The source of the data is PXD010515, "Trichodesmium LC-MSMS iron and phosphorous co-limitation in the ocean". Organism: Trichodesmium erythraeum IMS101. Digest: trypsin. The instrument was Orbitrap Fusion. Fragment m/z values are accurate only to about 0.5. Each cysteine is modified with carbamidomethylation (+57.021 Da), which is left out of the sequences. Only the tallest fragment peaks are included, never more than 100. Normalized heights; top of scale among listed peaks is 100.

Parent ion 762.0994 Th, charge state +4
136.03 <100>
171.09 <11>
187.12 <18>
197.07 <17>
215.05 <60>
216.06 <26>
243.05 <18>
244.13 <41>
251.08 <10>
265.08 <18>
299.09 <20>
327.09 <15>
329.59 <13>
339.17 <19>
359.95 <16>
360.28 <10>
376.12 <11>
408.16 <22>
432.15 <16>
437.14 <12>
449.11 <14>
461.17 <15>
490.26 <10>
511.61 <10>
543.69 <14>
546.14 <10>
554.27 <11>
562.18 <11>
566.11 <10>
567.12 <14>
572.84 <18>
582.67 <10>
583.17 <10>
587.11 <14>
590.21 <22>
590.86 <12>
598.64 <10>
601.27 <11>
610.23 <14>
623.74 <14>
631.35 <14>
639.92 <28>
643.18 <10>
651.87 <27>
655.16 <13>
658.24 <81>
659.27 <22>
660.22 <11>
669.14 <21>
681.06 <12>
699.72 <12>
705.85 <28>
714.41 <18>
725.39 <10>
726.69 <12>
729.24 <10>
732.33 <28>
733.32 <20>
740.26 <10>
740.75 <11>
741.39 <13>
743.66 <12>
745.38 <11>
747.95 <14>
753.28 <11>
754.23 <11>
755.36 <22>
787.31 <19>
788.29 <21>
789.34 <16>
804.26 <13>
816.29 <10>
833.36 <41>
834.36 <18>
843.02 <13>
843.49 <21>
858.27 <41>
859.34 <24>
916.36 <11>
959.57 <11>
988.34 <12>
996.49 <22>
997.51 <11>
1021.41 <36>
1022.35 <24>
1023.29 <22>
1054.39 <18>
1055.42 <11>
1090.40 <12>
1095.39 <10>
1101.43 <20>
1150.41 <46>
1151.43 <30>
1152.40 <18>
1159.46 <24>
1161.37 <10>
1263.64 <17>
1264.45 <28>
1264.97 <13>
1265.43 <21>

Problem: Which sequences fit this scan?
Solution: ELLYSAEGHATGTECYIEYAEPEKER (99%)

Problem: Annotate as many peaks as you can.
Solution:
imm. Y 136.03
y(5) 658.24
a(2) 215.05
y(9) 1150.41
y(7) or y(13)²⁺ 858.27
y(8) 1021.41
y(9) 13C 1151.43
y(8) 13C 1022.35
b(7)-H2O 788.29
y(6) 787.31
b(2) 243.05
y(10) 1263.64
y(3) 432.15